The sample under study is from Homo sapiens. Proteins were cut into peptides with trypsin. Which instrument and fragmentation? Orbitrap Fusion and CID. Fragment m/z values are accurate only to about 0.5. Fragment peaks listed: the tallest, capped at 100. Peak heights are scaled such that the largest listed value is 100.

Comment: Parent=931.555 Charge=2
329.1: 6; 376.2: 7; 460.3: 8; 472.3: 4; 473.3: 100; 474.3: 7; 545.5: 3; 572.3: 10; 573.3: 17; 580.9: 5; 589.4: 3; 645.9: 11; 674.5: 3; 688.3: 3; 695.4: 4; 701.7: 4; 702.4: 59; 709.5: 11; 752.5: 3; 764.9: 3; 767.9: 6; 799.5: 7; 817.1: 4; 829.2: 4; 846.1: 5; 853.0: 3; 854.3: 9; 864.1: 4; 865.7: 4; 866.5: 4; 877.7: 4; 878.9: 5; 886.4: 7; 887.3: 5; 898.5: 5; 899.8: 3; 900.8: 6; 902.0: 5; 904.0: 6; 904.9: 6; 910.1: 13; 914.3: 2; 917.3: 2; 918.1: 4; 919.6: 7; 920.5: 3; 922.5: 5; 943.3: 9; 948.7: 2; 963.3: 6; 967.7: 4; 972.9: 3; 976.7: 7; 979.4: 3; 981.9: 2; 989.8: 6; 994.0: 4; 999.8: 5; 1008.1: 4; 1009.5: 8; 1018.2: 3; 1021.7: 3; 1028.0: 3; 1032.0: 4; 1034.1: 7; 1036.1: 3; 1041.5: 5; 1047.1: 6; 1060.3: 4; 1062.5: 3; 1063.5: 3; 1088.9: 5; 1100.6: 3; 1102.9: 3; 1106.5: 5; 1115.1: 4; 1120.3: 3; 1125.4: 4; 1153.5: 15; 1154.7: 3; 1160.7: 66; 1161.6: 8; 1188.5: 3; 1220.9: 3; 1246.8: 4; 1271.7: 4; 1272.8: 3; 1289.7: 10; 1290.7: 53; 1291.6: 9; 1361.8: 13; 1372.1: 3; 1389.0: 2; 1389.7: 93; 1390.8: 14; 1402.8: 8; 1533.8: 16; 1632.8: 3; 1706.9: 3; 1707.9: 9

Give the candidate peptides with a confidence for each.
* [TMT6plex]-VMIEPSGPIHVPK[TMT6plex] (prob. 99%)

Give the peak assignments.
329.1 = b1; 376.2 = y1; 460.3 = b2; 473.3 = y2; 474.3 = y2 iso1; 572.3 = y3; 573.3 = b3; 702.4 = b4; 709.5 = y4; 799.5 = b5; 886.4 = b6; 887.3 = b6 iso1; 919.6 = y6; 920.5 = y6 iso1; 976.7 = y7; 1153.5 = b9; 1154.7 = b9 iso1; 1160.7 = y9; 1161.6 = y9 iso1; 1271.7 = y10-H2O; 1272.8 = y10-H2O iso1; 1289.7 = y10; 1290.7 = b10; 1291.6 = b10 iso1; 1361.8 = a11; 1389.7 = b11; 1390.8 = b11 iso1; 1402.8 = y11; 1533.8 = y12

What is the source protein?
Nephronectin (NPNT, Q6UXI9), residues 259 to 271.

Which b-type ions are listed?
b1, b2, b3, b4, b5, b6, b9, b10 and b11.